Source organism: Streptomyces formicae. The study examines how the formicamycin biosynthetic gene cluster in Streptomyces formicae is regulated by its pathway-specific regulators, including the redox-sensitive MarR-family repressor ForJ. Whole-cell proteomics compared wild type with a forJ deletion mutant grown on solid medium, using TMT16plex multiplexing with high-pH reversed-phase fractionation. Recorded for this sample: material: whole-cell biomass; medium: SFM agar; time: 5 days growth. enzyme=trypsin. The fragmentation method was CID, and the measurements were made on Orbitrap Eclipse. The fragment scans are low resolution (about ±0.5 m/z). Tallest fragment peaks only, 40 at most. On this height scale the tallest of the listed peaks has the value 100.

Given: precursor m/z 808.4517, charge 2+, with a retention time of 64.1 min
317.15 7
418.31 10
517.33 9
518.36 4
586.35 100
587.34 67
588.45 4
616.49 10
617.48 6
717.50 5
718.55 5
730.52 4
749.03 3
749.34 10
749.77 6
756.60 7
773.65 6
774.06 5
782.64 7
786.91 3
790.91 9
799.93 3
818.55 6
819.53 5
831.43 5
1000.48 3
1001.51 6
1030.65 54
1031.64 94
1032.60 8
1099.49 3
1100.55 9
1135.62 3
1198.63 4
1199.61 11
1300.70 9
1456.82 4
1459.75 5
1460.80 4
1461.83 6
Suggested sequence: (+304.21)-LVVTTPDPGDAAR 99%
Chemical formula: C64[13C]7H119N17[15N]2O23
Calculated mass: 1614.8902 Da
Explained intensity: 40%
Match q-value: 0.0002
Order taken from the database: P6-D7, P8-D10, A11-R13
Marked peaks: y3 (317.15), b1 (418.31), b2 (517.33), y6 (586.35), b3 (616.49), b4 (717.50), b5 (818.55), y10 (1000.48), b7 (1030.65), y11 (1099.49), y12 (1198.63)